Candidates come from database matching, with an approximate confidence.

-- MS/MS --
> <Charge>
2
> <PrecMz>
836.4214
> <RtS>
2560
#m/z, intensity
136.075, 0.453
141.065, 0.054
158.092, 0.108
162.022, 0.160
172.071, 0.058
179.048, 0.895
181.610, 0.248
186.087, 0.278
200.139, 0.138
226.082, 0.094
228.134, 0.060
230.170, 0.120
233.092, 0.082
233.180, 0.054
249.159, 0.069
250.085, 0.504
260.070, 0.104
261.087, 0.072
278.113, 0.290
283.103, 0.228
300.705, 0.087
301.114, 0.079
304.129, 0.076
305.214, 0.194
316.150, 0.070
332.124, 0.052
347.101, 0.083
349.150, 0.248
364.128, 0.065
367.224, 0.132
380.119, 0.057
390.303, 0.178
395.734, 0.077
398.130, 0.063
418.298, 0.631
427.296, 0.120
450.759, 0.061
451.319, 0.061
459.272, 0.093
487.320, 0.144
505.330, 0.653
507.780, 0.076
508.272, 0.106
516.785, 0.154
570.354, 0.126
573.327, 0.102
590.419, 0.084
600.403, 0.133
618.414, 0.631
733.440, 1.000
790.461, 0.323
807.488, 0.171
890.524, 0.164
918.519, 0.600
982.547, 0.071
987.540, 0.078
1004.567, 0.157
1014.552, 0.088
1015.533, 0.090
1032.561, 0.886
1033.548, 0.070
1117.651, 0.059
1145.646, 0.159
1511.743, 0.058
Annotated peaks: 179.048 is y1 +C(cam) | 250.085 is y2 +A | 364.128 is y3 +N | 418.298 is b1 +(tmtpro)-L | 505.330 is b2 +S | 618.414 is b3 +L | 733.440 is b4 +D | 790.461 is b5 +G | 918.519 is b6 +Q | 1032.561 is b7 +N | 1145.646 is b8 +I | 347.101 is y3-NH3 | 487.320 is b2-H2O | 600.403 is b3-H2O | 1014.552 is b7-H2O | 1015.533 is b7-NH3 | 390.303 is a1 | 590.419 is a3 | 890.524 is a6 | 1004.567 is a7 | 1117.651 is a8 | 158.092 is internal GQ-CO | 186.087 is internal GQ | 200.139 is internal NI-CO | 228.134 is internal NI | 278.113 is internal YN | 301.114 is internal DGQ | 316.150 is internal SLD | 349.150 is internal YNA | 136.075 is immonium Y | 305.214 is intact tag
Assignment: (tmtpro)-LSLDGQNIYNAC(cam) [99%]
Modified residues: a TMTpro tag on the N-terminus and carbamidomethylation on C12
Calculated monoisotopic mass: 1670.8259 Da
Precursor mass error: +1.4 ppm
Matched intensity: 74%
Backbone bonds with an ion: 11 of 11
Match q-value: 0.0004
Protein: Polypyrimidine tract-binding protein 1 (PTBP1, P26599)
Protein positions: 239-250
Taxon: Homo sapiens
Neutral mass: 1670.828 Da

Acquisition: Organism(s): Homo sapiens. Urea lysis, reduction and alkylation, chloroform-methanol precipitation, LysC/trypsin digestion, TMT labelling, basic pH reversed-phase fractionation (96 concatenated to 24, 12 analysed), LC-MS/MS on Orbitrap Eclipse. Sample details: material: Merkel cell carcinoma cells. The proteins had been digested by trypsin. Run on Orbitrap Eclipse, fragmented with HCD.